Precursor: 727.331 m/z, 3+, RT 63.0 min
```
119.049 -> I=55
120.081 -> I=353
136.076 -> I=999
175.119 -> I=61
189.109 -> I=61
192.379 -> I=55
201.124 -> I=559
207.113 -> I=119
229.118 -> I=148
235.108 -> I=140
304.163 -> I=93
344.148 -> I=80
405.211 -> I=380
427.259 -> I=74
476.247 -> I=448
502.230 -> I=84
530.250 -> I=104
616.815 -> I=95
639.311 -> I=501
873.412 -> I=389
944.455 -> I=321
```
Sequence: DLDTGSNGEIAYAFSYATER [probable]
Formula: C94H138N24O36; Calculated mass: 2178.9706 Da; Intensity explained: 90%; Backbone bonds with an ion: 9 of 19; Protein: Protocadherin beta-7 (PCDHB7, Q9Y5E2); Taxon: Homo sapiens; Residues whose order the peaks leave open: D1-L2, T4-Y12, F14-S15
Labelled peaks: 175.119 y1, 304.163 y2, 405.211 y3, 476.247 y4, 639.311 y5, 873.412 y7, 944.455 y8, 229.118 b2, 344.148 b3, 201.124 a2, 207.113 int AY-CO, 235.108 int AY, 120.081 imm. F, 136.076 imm. Y

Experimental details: The analysed material came from Homo sapiens. Proteins were digested with trypsin. MS2 fragmentation method: HCD.